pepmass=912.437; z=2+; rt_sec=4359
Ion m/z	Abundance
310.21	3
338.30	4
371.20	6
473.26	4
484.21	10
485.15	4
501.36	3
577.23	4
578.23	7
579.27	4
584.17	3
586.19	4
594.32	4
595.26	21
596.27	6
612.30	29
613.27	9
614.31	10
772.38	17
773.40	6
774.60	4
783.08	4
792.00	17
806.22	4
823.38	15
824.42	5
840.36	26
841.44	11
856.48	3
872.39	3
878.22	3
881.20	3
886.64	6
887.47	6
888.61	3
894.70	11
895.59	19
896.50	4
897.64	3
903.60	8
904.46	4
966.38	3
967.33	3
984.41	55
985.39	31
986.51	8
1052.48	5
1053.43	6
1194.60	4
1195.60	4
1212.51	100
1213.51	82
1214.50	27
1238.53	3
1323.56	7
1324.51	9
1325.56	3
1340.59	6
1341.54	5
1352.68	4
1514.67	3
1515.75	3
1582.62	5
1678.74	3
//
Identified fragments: 310.21 -> y2 +YK | 473.26 -> y3 +Y | 586.19 -> y4 +L | 772.38 -> y6 +GE | 984.41 -> y8 +PN(+0.98) | 1212.51 -> y10 +PM | 1340.59 -> y11 +Q | 1582.62 -> y13 +NQ | 792.00 -> y13++ | 484.21 -> b4 | 612.30 -> b5 +Q | 840.36 -> b7 +PM | 1052.48 -> b9 +PN(+0.98) | 1238.53 -> b11 +GE | 1514.67 -> b13 +LY | 966.38 -> y8-H2O | 967.33 -> y8-NH3 | 1194.60 -> y10-H2O | 594.32 -> b5-H2O | 595.26 -> b5-NH3 | 823.38 -> b7-NH3 | 903.60 -> prec-H2O++ | 485.15 -> b4 iso1 | 596.27 -> b5-NH3 iso1 | 613.27 -> b5 iso1 | 773.40 -> y6 iso1 | 824.42 -> b7-NH3 iso1 | 841.44 -> b7 iso1 | 985.39 -> y8 iso1 | 1195.60 -> y10-H2O iso1 | 1213.51 -> y10 iso1 | 1341.54 -> y11 iso1 | 1515.75 -> b13 iso1
Proposed peptides:
  LQNQQPMPN(+0.98)GELYYK (secure)
PTMs: deamidation on N9 | Molecular formula: C81H122N20O26S | Calculated monoisotopic mass: 1822.8560 Da | Backbone bonds with an ion: 8 of 14 | Organism: Magallana gigas

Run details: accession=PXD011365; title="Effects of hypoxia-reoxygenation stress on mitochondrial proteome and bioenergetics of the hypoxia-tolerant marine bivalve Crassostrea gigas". Sample species: Magallana gigas. Sample details: material: gill mitochondria; extract: phosphoprotein-enriched mitochondrial proteins. Enzyme used for proteolysis: trypsin. The fragments were produced by CID. The fragment scans are low resolution (about ±0.5 m/z).